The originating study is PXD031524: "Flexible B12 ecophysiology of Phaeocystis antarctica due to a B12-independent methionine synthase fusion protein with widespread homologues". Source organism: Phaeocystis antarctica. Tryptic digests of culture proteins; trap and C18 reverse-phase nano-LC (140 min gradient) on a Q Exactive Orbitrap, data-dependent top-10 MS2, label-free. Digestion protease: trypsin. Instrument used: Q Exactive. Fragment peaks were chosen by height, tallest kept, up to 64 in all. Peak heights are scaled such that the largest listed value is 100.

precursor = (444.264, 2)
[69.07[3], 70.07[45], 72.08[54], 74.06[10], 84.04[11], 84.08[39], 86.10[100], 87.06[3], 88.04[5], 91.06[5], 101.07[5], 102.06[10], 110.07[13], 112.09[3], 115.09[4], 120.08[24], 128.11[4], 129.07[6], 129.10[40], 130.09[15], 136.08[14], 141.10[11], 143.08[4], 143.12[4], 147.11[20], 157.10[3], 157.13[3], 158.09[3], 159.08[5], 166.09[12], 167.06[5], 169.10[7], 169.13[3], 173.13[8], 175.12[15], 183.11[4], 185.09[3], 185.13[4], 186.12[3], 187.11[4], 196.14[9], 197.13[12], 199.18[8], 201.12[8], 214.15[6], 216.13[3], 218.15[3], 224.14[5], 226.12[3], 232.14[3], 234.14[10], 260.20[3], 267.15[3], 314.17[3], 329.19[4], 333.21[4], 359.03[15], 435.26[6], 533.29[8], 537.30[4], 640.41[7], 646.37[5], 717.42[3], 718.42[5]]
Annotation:
mz,ion
72.08,immonium V
84.04,immonium E-H2O
84.08,immonium K-NH3
86.10,immonium L/I
101.07,a1
102.06,immonium E
129.10,y1-H2O
130.09,y1-NH3
147.11,y1
214.15,a2
216.13,y2-H2O
224.14,b2-H2O
234.14,y2
267.15,y5 2+
314.17,internal IAE
333.21,y3
435.26,precursor-H2O 2+
533.29,y5
537.30,b5-H2O
646.37,y6
Sequence: QIIAEVSK
Confidence: confident, 99%
Other contenders: nothing close
Molecular formula: C39H70N10O13; Theoretical neutral mass: 886.5124 Da; Matched intensity: 52%; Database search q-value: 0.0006; Source protein: AMP-dependent synthetase/ligase domain-containing protein (PANT1444_LOCUS4078, A0A7S0E7J9); Position in protein: 264-271; Precursor neutral mass: 886.513 Da